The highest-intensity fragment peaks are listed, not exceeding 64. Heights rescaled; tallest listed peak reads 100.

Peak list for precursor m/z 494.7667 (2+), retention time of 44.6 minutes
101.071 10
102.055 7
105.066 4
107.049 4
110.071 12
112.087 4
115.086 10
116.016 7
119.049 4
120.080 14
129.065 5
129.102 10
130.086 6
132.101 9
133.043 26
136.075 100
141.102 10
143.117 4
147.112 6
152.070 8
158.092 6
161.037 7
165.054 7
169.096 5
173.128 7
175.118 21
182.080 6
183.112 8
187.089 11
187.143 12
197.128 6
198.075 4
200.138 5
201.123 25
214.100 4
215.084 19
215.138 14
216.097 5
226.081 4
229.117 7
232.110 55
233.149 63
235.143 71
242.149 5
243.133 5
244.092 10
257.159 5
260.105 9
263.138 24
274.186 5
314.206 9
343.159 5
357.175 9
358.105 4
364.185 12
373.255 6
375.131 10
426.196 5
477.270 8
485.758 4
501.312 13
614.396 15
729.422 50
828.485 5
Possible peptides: {"C(cam)VDIQVVR": "very high"}
Elemental formula: C41H73N13O13S
Theoretical neutral mass: 987.5172 Da
Error: +1.7 ppm
Matched intensity: 30%
Bonds covered: 7 of 7
Stretches of unproven order: none
Annotated peaks: a2 (232.110), y6 (729.422), a1 (133.043), y1 (175.118), y5 (614.396), y4 (501.312), Q immonium (101.071), b3 (375.131), b2 (260.105), int DIQ (357.175), y3 (373.255), y1-NH3 (158.092), y2-NH3 (257.159), y7 (828.485), y2 (274.186), parent-H2O²⁺ (485.758), R-NH3 immonium (112.087)

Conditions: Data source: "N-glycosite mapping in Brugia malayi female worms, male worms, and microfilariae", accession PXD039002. Biological source: Brugia malayi. The sample: material: microfilariae; time: microfilariae; treatment: PNGase F deglycosylation in 18O water; extract: total tryptic peptides (no enrichment). Digested with trypsin. Instrument: Q Exactive (fragmentation by HCD).